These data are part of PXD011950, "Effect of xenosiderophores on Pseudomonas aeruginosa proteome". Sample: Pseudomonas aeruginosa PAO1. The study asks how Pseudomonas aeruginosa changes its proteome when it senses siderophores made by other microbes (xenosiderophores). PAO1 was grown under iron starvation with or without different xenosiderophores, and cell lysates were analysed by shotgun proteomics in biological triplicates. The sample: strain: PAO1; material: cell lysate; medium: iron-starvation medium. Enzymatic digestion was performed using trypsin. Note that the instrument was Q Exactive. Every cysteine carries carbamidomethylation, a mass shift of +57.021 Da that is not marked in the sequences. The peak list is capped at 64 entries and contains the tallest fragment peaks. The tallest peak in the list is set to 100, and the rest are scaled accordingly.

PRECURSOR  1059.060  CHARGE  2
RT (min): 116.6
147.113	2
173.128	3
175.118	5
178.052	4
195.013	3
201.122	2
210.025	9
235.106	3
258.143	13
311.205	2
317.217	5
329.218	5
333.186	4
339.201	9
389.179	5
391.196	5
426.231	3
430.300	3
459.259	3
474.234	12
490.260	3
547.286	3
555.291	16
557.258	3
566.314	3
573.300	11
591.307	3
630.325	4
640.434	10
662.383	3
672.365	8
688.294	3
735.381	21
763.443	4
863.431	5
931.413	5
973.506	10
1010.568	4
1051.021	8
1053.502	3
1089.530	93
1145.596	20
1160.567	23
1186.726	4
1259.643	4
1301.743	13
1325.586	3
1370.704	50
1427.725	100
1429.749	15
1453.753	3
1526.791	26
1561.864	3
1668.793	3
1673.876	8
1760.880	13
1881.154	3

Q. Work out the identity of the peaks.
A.
y1	175.118
y3	333.186
y7	735.381
y8	863.431
y10	1089.530
y11	1160.567
y13	1370.704
y14	1427.725
y15	1526.791
y16	1673.876
y17	1760.880
b2	201.122
b3	258.143
b6	591.307
b4-H2O	339.201
b5-H2O	426.231
b6-H2O	573.300
b7-H2O	672.365
b11-H2O	1010.568
a2	173.128
int(SF)	235.106
int(GVSF)	391.196

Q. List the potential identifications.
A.
1) SIGVSFVGPLAPEQPASFSAR, high

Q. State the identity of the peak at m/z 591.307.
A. At m/z 591.307 the ion is b6, which denotes the first 6 residues (SIGVSF), charge 1+.

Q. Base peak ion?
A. The annotation at m/z 1427.725 is y14, which stands for the last 14 residues (GPLAPEQPASFSAR), charge 1+.

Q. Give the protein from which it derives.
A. Acyl-CoA thioesterase II (PA2871, Q9HZX5), residues 54 to 74.

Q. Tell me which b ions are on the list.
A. b2, b3 and b6.